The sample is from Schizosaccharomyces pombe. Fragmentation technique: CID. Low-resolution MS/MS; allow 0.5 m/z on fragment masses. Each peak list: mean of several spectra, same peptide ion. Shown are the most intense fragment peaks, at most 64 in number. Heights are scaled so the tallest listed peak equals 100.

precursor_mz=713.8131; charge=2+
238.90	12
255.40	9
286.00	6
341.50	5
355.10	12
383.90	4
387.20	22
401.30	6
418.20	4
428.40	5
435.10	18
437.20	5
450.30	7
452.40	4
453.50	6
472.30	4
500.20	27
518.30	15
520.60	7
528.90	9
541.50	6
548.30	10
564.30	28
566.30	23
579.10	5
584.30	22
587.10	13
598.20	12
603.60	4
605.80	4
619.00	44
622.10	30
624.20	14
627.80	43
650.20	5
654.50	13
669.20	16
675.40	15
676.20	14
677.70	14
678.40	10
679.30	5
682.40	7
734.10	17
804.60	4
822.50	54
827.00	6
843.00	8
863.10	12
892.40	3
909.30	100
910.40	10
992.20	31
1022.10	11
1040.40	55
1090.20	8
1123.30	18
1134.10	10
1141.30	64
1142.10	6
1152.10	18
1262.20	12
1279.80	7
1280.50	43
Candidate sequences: {"TALTMSEEEC(+57.02)QK": "99%"}
Modifications: carbamidomethylation on C10
Intensity explained: 61%
Stretches of unproven order: T1-A2, C10-Q11
Assignments: [(435.10, "y3"), (564.30, "y4"), (822.50, "y6"), (909.30, "y7"), (1040.40, "y8"), (520.60, "y8^2"), (1141.30, "y9"), (627.80, "y10^2"), (286.00, "b3"), (387.20, "b4"), (518.30, "b5"), (734.10, "b7"), (863.10, "b8"), (992.20, "b9"), (1280.50, "b11"), (418.20, "y3-NH3"), (892.40, "y7-NH3"), (1123.30, "y9-H2O"), (619.00, "y10-H2O^2"), (500.20, "b5-H2O"), (587.10, "b6-H2O"), (910.40, "y7 isotope")]